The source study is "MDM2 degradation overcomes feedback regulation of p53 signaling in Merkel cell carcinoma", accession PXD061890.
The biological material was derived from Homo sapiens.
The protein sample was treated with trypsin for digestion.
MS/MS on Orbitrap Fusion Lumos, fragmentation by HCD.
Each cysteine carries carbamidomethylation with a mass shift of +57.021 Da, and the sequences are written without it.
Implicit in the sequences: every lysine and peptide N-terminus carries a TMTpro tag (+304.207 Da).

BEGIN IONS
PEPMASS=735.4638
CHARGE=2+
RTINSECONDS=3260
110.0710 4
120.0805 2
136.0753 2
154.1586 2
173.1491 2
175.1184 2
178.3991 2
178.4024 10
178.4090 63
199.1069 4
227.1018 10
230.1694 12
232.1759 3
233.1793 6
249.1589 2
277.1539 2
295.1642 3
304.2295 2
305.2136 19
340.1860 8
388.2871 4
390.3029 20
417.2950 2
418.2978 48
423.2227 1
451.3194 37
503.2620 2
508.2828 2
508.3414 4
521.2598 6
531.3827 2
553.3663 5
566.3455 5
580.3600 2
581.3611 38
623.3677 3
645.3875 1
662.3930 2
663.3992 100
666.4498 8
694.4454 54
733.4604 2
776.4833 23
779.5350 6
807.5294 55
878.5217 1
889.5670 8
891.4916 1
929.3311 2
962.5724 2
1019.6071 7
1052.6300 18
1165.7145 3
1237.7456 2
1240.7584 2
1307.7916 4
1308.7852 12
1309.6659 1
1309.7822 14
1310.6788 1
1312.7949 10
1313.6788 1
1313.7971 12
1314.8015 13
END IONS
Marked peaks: 136.0753: Imm-Y | 249.1589: int YL-CO | 277.1539: int YL | 305.2136: intact tag | 390.3029: a1 | 418.2978: b1 | 451.3194: y1 | 553.3663: a2 | 566.3455: y2 | 581.3611: b2 | 645.3875: y3-H2O | 663.3992: y3 | 666.4498: a3 | 694.4454: b3 | 776.4833: y4 | 779.5350: a4 | 807.5294: b4 | 889.5670: y5 | 1019.6071: b6 | 1052.6300: y6
Ranking: {"IYLLPDK": "confident, 99%"}
Calculated mass: 1468.9150 Da
Precursor error: -1.4 ppm
Share of listed intensity explained: 65%
Bond coverage: 6 of 6
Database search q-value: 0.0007
Source protein: Synaptotagmin-7 (SYT7, O43581)
Protein's organism: Homo sapiens